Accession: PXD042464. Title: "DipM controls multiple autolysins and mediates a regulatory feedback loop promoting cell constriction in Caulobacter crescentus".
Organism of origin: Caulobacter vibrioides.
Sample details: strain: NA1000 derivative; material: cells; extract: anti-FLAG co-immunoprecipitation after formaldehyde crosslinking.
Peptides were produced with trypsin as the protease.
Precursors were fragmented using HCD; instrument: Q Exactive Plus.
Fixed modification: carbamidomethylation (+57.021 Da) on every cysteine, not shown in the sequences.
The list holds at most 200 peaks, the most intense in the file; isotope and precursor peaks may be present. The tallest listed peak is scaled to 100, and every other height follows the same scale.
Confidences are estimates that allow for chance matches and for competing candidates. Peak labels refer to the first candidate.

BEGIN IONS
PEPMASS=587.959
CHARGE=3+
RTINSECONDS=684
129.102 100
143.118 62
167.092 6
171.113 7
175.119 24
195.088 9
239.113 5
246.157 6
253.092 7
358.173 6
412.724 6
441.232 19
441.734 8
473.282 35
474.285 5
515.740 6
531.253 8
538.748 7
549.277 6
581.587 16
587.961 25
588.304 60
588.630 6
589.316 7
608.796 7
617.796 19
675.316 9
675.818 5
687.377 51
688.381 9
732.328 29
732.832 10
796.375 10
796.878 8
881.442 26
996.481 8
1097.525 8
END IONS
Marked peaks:
a2	143.118
int GH-CO	167.092
b2	171.113
y1	175.119
int GH	195.088
int HT	239.113
y2	246.157
int DH	253.092
int KND	358.173
y7++	412.724
y8++	441.232
y8++ 13C	441.734
y4	473.282
y4 13C	474.285
y14+++	531.253
y10++	549.277
parent+++	587.961
y11-H2O++	608.796
y11++	617.796
y12++	675.316
y12++ 13C	675.818
y6	687.377
y6 13C	688.381
y13++	732.328
y13++ 13C	732.832
y14++	796.375
y14++ 13C	796.878
y8	881.442
y9	996.481
y10	1097.525
Plausible peptides:
- GLKNDHTDGHVDNLAR (99%)
Calculated monoisotopic mass: 1760.8554 Da
Share of listed intensity explained: 69%
Cleavages seen: 12 of 15
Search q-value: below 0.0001
Protein: Porphyromonas-type peptidyl-arginine deiminase (CCNA_00211, A0A0H3C5E1)
Species: Caulobacter vibrioides
Measured neutral mass: 1760.855 Da
Order not fixed by the main ion series: G1-L2, V11-D12, N13-L14